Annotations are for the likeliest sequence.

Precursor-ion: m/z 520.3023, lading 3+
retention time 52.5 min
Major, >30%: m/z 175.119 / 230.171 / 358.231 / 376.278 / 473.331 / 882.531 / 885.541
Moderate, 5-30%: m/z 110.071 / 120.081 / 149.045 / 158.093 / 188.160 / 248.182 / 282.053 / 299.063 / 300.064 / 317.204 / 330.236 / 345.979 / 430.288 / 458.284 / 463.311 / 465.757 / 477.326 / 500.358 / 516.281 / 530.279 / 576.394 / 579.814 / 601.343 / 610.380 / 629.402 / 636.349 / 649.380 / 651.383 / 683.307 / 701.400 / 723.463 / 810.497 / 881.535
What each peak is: {"y1 +R": 175.119, "y4 +VLI": 500.358, "y5 +E": 629.402, "y10++": 601.343, "b1 +(tmt)-Q": 358.231, "b6++": 465.757, "b7++ +E": 530.279, "b8++ +V": 579.814, "b9++ +L": 636.349, "y1-NH3": 158.093, "b4-NH3": 651.383, "a1": 330.236, "immonium F": 120.081, "cleaved tag": 230.171}
Likeliest peptide: (tmt)-QPGRFDEVLIR, probability 0.99
Formula: C67[13C]4H116N19[15N]O19
Precursor mass error: +1.3 ppm
Intensity explained: 44%
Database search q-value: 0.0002
Source protein: Unconventional myosin-Ic (MYO1C, O00159)
Residues: 633-643
Taxon: Homo sapiens
Measured neutral mass: 1557.885 Da

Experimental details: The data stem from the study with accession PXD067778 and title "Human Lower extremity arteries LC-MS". The sample was sourced from Homo sapiens. Experimental condition: material: lower extremity artery. Digested with trypsin. Instrument = TripleTOF 5600; fragmentation = HCD.